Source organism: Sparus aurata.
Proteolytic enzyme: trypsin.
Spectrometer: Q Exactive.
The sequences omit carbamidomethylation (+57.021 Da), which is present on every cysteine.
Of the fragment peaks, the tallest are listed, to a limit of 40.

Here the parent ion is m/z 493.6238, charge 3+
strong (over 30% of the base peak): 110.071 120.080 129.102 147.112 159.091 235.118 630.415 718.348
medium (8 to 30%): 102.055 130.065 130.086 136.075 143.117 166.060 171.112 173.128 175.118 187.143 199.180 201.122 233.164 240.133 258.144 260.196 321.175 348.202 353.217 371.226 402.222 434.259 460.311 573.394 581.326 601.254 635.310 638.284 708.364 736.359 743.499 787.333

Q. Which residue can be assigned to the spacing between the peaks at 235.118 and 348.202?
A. The interval measures 113.084 and matches leucine or isoleucine (L/I), residue mass 113.084.

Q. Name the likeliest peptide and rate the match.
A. PHITEGTIGISLIK (0.99)

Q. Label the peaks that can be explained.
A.
| m/z | ion |
|---|---|
| 147.112 | y1 |
| 260.196 | y2 |
| 187.143 | y3^2 |
| 460.311 | y4 |
| 573.394 | y5 |
| 630.415 | y6 |
| 743.499 | y7 |
| 235.118 | b2 |
| 348.202 | b3 |
| 635.310 | b6 |
| 736.359 | b7 |
| 129.102 | y1-18 |
| 130.086 | y1-17 |
| 718.348 | b7-18 |
| 708.364 | a7 |
| 143.117 | IG-28 internal |
| 171.112 | IG internal |
| 173.128 | IS-28 internal |
| 201.122 | IS internal |
| 240.133 | GIS-18 internal |
| 258.144 | GIS internal |
| 371.226 | IGIS internal |
| 102.055 | immonium E |
| 110.071 | immonium H |

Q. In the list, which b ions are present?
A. b2, b3, b6 and b7.

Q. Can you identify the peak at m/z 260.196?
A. The ion at m/z 260.196 is y2, corresponding to the last 2 residues (IK), charge 1+.

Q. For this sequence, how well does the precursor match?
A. Calculated m/z 493.6241 implies an error of -0.6 ppm.